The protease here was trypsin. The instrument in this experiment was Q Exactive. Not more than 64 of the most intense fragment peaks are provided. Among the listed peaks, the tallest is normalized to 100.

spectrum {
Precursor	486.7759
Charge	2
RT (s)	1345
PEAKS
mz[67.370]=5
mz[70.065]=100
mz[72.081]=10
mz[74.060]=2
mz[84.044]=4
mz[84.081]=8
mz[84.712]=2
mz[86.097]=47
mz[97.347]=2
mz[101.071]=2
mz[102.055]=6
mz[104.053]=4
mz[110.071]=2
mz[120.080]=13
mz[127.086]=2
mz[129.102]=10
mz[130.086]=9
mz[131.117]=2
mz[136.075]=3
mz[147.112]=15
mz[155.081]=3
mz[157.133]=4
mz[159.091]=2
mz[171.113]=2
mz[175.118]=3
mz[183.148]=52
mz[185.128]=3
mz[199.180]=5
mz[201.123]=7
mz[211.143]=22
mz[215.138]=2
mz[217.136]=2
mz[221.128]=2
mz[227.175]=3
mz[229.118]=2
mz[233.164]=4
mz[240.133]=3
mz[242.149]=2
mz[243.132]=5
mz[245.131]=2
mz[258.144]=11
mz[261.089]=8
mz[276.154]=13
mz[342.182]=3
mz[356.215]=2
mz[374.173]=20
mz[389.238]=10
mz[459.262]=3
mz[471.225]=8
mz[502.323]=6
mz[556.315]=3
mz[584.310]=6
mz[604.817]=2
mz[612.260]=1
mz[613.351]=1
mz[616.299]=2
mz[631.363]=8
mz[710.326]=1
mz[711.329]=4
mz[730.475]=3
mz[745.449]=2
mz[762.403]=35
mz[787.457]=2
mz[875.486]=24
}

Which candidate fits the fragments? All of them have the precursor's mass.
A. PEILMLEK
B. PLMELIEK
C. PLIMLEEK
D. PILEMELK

Answer: B
Matched b and y ions stand at 5 for A, 11 for B, 5 for C and 6 for D.

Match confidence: 99%
Peak labels:
147.112: y_1
276.154: y_2
389.238: y_3
502.323: y_4
631.363: y_5
762.403: y_6
875.486: y_7
211.143: b_2
342.182: b_3
471.225: b_4
584.310: b_5
129.102: y_1-H2O
130.086: y_1-NH3
258.144: y_2-H2O
613.351: y_5-H2O
183.148: a_2
556.315: a_5
199.180: int(LI-CO)
215.138: int(EL-CO)
217.136: int(LM-CO)
227.175: int(LI)
243.132: int(EL)
245.131: int(LM)
261.089: int(ME)
356.215: int(ELI)
374.173: int(LME)
70.065: immonium P
84.044: immonium E-H2O
84.081: immonium K-NH3
86.097: immonium L/I
102.055: immonium E
104.053: immonium M